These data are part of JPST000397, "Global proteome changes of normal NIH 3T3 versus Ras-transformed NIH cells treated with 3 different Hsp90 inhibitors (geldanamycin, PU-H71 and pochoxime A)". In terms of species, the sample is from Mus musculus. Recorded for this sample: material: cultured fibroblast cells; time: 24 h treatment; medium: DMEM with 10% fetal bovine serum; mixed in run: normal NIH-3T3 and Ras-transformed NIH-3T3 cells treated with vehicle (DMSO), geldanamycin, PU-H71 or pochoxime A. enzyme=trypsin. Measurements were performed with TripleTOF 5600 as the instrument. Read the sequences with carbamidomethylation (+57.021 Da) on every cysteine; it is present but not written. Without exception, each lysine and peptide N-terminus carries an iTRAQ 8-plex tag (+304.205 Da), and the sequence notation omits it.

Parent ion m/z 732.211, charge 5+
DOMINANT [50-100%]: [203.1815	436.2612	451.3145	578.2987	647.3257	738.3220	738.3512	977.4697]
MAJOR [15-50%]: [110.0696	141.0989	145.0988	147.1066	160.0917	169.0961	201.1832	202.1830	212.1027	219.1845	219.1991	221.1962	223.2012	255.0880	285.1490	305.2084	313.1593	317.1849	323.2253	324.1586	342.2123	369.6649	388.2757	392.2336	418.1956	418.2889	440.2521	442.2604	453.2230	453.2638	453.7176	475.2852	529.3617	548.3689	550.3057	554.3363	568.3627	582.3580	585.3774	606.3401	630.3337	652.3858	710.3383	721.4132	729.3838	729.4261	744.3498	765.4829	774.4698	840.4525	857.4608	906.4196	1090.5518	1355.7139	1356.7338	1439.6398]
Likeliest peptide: SGECPAALVGGINLLLKPNTSVQFMK
Confidence: 90%
Intensity explained: 29% | Bonds covered: 9 of 25 | From protein: Fatty acid synthase (Fasn, P19096) | Position in protein: 177-202 | Protein's organism: Mus musculus | Order not fixed by the main ion series: S1-E3, P5-A6, V9-K17, P18-Q23
Fragment annotation: 451.3145 y1, 977.4697 b7, 578.2987 b3, 738.3512 b4, 906.4196 b6, 710.3383 a4, 550.3057 a3, 1090.5518 b8, 729.4261 y3, 582.3580 y2, 1355.7139 y9, 840.4525 y4-NH3